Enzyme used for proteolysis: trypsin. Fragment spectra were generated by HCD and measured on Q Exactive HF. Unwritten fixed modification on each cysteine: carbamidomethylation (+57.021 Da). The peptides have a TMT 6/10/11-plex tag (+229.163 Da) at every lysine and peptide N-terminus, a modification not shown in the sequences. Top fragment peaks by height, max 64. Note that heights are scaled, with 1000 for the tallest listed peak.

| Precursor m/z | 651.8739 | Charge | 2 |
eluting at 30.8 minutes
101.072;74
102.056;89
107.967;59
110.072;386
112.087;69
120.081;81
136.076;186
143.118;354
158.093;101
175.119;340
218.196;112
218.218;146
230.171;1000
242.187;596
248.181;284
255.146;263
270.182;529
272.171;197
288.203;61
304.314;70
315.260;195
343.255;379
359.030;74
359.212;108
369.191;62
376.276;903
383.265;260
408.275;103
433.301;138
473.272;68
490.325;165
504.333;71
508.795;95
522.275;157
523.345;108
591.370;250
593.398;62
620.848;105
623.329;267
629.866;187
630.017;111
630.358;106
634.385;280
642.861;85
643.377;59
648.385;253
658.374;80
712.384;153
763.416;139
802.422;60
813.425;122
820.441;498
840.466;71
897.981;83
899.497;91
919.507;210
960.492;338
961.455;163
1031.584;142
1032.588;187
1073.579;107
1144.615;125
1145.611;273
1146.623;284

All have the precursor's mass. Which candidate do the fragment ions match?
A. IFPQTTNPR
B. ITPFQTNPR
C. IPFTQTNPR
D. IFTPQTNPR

Candidate D.

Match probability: 0.99
Peak assignments: 101.072 [imm Q]; 112.087 [imm R-NH3]; 120.081 [imm F]; 158.093 [y1-NH3]; 175.119 [y1]; 230.171 [whole tag]; 255.146 [y2-NH3]; 272.171 [y2]; 315.260 [a1]; 343.255 [b1]; 369.191 [y3-NH3]; 490.325 [b2]; 591.370 [b3]; 642.861 [precursor-H2O++]; 712.384 [y6]; 813.425 [y7]; 960.492 [y8]; 1031.584 [b7]